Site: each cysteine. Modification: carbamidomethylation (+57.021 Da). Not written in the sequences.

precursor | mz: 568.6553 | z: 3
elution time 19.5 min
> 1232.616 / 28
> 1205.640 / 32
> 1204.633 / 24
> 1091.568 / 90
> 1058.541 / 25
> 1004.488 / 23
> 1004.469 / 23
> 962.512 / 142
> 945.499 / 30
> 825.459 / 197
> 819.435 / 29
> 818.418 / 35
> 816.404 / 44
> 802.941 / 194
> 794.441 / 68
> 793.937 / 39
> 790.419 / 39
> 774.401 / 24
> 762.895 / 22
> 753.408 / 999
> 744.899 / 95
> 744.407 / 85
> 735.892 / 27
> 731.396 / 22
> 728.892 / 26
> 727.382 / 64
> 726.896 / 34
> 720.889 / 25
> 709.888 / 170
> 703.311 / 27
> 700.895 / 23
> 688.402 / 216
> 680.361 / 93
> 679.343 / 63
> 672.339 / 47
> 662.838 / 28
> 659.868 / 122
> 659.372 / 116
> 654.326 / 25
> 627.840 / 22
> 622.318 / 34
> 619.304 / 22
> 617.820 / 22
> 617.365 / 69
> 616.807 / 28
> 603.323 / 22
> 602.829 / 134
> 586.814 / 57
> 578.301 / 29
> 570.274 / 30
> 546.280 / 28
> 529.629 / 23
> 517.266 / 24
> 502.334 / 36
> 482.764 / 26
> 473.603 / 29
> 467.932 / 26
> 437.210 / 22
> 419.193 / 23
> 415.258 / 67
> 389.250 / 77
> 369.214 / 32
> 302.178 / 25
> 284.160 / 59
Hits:
1) VVSTLIEHHADINKK [99%]
Formula: C75H126N22O23 | Mass error: +4.4 ppm | Bond coverage: 12 of 14 | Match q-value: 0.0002 | Precursor neutral mass: 1702.944 Da | Order not shown by the fragments: N13-K15
Identified fragments: y13(2+) 753.408, y6 688.402, y7 825.459, y14(2+) 802.941, y12(2+) 709.888, y8 962.512, y10(2+) 602.829, y11(2+) isotope 659.868, y11(2+) 659.372, y13-NH3(2+) 744.899, y9 1091.568, y13-H2O(2+) 744.407, y3 389.250, y5 617.365, y14-NH3(2+) 794.441, int STLI 415.258, y14-H2O(2+) 793.937, y4 502.334, y10 isotope 1205.640, b4-H2O 369.214, y8-NH3 945.499, y9(2+) 546.280, y10 1204.633, y12-H2O(2+) 700.895

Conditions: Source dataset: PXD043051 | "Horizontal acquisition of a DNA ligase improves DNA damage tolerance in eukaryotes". Sample species: Adineta vaga. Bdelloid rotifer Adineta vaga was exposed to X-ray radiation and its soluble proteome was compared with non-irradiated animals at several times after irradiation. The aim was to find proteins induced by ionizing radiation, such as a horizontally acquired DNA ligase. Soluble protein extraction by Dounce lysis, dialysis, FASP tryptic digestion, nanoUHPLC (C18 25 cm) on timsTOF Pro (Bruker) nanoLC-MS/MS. Experimental condition: material: whole animal soluble protein extract. For digestion, trypsin was used. Measured on timsTOF Pro.